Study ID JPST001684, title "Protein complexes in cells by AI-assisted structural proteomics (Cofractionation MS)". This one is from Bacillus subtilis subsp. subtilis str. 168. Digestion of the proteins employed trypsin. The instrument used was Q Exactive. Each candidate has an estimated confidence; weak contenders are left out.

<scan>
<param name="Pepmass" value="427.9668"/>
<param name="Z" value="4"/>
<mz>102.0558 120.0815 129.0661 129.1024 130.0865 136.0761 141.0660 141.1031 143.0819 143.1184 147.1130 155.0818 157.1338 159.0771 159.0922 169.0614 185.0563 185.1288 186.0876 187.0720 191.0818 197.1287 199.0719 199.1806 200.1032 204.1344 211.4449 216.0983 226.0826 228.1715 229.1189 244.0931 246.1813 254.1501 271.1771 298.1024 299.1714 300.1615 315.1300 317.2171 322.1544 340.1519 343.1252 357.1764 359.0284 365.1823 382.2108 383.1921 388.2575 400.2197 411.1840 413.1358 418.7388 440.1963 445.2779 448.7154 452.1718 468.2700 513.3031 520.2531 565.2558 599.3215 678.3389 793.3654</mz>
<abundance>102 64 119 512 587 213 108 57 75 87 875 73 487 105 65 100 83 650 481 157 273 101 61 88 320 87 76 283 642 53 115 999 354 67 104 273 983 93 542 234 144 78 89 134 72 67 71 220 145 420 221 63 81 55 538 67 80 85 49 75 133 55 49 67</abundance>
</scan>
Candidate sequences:
#1 LANEILDAANNTGAAVK + an aluminium ion in place of three protons (+23.958 Da) (site open) [strong]
Protein: Small ribosomal subunit protein uS7 (rpsG, P21469) | Residues: 120-136 | Organism: Bacillus subtilis
Ions assigned: y1-H2O at 129.1024 | y1-NH3 at 130.0865 | y1 at 147.1130 | a2 at 157.1338 | b2 at 185.1288 | int(GAA) at 200.1032 | y2-H2O at 228.1715 | y2 at 246.1813 | a3 at 271.1771 | b3 at 299.1714 | y3 at 317.2171 | y4 at 388.2575 | y5 at 445.2779 | b4 at 452.1718 | b5 at 565.2558 | b6 at 678.3389 | b7 at 793.3654